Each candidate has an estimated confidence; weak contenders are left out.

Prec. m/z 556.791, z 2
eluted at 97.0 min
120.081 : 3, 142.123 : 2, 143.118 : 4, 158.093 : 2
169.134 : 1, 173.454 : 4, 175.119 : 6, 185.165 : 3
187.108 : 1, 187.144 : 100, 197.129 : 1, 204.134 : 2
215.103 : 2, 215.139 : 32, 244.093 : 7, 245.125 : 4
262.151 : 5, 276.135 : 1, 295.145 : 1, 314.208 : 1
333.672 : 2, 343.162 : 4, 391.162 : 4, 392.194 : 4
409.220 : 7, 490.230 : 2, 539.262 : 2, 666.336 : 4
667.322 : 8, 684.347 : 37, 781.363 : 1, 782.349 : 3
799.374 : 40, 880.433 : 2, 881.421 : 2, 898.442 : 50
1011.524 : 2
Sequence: TLVDQFFSR, probability 99%
Modified residues: none | Molecular formula: C51H77N13O15 | Calculated monoisotopic mass: 1111.5662 Da | Matched intensity: 95% | Backbone bonds with an ion: 7 of 8 | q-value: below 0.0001 | Protein: Lysine 5,6-aminomutase alpha subunit (FN1863, Q8RHX7) | Position in protein: 275-283 | Protein's organism: Fusobacterium nucleatum | Precursor neutral mass: 1111.567 Da
Labelled peaks: y_1 (175.119) | y_2 (262.151) | y_3 (409.220) | y_5 (684.347) | y_6 (799.374) | y_7 (898.442) | y_8 (1011.524) | b_2 (215.139) | b_3 (314.208) | y_1-NH3 (158.093) | y_2-NH3 (245.125) | y_3-NH3 (392.194) | y_4-NH3 (539.262) | y_5-H2O (666.336) | y_5-NH3 (667.322) | y_5-H2O^2 (333.672) | y_6-H2O (781.363) | y_6-NH3 (782.349) | y_7-H2O (880.433) | y_7-NH3 (881.421) | b_2-H2O (197.129) | a_2 (187.144) | internal VD-CO (187.108) | internal VD (215.103) | internal DQ (244.093) | internal QF (276.135) | internal FF (295.145) | internal VDQ (343.162) | internal DQF (391.162) | internal VDQF (490.230) | immonium F (120.081)

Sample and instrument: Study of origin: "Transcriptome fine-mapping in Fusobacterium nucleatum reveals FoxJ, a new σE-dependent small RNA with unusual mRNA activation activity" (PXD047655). Material from Fusobacterium nucleatum subsp. nucleatum ATCC 23726 was analysed. Sample conditions: strain: ATCC 23726; material: cells; genome: NZ_CP028109.1. Digested with trypsin. Acquired on Orbitrap Fusion with HCD.